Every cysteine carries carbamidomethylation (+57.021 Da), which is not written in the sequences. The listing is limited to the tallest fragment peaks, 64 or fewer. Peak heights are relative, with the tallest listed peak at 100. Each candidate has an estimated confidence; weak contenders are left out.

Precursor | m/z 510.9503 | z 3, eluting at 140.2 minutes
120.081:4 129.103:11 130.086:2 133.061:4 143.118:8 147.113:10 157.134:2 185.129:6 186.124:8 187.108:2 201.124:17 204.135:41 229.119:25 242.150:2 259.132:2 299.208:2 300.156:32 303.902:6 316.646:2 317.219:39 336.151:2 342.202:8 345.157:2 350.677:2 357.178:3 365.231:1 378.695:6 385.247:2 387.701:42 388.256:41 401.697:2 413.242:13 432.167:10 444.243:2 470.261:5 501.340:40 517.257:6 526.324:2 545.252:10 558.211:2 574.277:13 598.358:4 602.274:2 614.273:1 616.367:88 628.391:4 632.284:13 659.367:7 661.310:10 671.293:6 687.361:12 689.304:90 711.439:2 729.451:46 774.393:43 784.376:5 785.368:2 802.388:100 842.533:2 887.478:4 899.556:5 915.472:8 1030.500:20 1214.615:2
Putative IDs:
1. DCRLSGLLDLALGK - 99%
Modifications: only the fixed ones
Molecular formula: C65H115N19O21S
Calculated mass: 1529.8236 Da
Precursor mass error: +3.6 ppm
Cleavages seen: 12 of 13
Precursor neutral mass: 1529.829 Da
Order not shown by the fragments: D1-C2
Fragment annotation: y1-H2O 129.103, y1-NH3 130.086, y1 147.113, int(LA-CO) 157.134, int(LA) 185.129, y2-H2O 186.124, y2-NH3 187.108, int(LS) 201.124, y2 204.135, int(LD) 229.119, int(ALG) 242.150, y3-H2O 299.208, int(DLA) 300.156, b5++ 316.646, y3 317.219, b6-H2O++ 336.151, int(LLD) 342.202, b6++ 345.157, y7++ 365.231, y4 388.256, b7++ 401.697, int(LDLA) 413.242, b3 432.167, y5 501.340, a4 517.257, b4 545.252, y6-H2O 598.358, b5-H2O 614.273, y6 616.367, y12++ 628.391, b5 632.284, a6 661.310, b6-H2O 671.293, b6 689.304, y7-H2O 711.439, y7 729.451, a7 774.393, b7-H2O 784.376, b7-NH3 785.368, b7 802.388, y8 842.533, a8 887.478, y9 899.556, b8 915.472, b9 1030.500, b11 1214.615

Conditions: The sample was taken from Homo sapiens. The sample: material: stimulated saliva; extract: LysC and trypsin digest; method: nano-LC C18 reversed phase, Q Exactive HF, top12 DDA HCD. Enzyme used for proteolysis: trypsin. Precursor fragmentation: HCD.